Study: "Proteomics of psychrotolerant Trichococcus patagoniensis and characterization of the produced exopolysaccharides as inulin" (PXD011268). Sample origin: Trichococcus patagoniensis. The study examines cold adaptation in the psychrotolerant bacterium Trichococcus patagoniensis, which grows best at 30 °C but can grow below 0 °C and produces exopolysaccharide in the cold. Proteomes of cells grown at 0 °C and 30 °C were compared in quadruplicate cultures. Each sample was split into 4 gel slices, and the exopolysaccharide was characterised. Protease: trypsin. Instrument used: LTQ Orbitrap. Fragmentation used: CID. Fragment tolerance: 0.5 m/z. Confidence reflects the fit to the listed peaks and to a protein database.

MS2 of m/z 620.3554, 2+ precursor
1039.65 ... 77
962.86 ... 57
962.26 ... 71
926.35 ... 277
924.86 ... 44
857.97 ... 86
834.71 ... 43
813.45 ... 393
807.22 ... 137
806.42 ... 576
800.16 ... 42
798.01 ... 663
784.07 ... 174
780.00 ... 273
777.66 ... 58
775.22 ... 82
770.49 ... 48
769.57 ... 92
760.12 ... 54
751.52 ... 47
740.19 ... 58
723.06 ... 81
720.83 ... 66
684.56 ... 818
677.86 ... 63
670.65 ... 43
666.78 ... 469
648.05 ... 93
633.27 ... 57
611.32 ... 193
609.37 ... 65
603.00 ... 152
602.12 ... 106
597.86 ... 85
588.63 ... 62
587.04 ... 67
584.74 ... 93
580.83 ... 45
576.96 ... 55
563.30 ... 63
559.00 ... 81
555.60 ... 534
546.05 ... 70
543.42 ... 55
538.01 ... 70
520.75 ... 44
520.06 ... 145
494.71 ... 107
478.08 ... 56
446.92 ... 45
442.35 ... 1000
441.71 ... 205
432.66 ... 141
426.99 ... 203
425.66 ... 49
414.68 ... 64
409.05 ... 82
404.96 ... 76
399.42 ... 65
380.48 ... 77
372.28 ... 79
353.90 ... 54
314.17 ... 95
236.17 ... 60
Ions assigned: 442.35: y4; 555.60: y5 +I; 684.56: y6 +E; 813.45: y7 +E; 926.35: y8 +L; 1039.65: y9 +L; 314.17: b3 +EAL; 409.05: b4-H2O; 611.32: prec-H2O^2+
What it could be: {"EALLEEIPLGR": "99%"}
Chemical formula: C55H94N14O18
Precursor error: +7.4 ppm
Matched intensity: 37%
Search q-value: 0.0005
Protein match: 3-oxoacyl-[acyl-carrier protein] reductase (C8U37_10734, A0A2T5ILG1)
Protein positions: 196-206
Measured neutral mass: 1238.696 Da
Order not fixed by the main ion series: E1-A2, P8-R11